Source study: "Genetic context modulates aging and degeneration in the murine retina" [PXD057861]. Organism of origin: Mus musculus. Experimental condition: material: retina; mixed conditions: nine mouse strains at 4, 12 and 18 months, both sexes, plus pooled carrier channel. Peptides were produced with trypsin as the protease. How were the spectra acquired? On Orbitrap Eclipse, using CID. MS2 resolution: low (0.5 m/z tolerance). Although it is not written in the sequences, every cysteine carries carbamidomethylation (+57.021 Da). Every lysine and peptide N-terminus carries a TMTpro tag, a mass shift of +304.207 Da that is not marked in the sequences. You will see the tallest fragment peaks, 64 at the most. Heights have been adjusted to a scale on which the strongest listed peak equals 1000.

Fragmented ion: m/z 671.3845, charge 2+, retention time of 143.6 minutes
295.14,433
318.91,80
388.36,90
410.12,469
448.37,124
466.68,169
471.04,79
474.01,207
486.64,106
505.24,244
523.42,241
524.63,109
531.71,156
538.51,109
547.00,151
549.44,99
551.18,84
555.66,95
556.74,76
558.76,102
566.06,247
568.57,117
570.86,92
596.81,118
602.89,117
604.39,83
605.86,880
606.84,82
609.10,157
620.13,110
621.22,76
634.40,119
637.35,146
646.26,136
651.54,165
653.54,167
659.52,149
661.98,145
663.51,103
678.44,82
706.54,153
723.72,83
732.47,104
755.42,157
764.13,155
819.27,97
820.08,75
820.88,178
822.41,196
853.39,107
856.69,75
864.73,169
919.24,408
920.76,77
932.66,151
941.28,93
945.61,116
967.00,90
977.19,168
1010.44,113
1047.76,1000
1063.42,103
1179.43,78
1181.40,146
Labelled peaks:
y2	295.14
y3	410.12
y4	523.42
b4	706.54
b6	932.66
b7	1047.76
b2 or y4-18	505.24
Call: SINSILDYI (prob. 0.99)
Modified residues: only the fixed ones
Molecular formula: C55[13C]7H101N11[15N]2O19
Explained intensity: 25%
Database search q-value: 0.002
From protein: COP9 signalosome complex subunit 2 (Cops2, P61202)
Position in protein: 111-119
Taxon: Mus musculus
Measured neutral mass: 1340.754 Da
Cleavage: one end was not made by the enzyme
Order not shown by the fragments: S1-S4, Y8-I9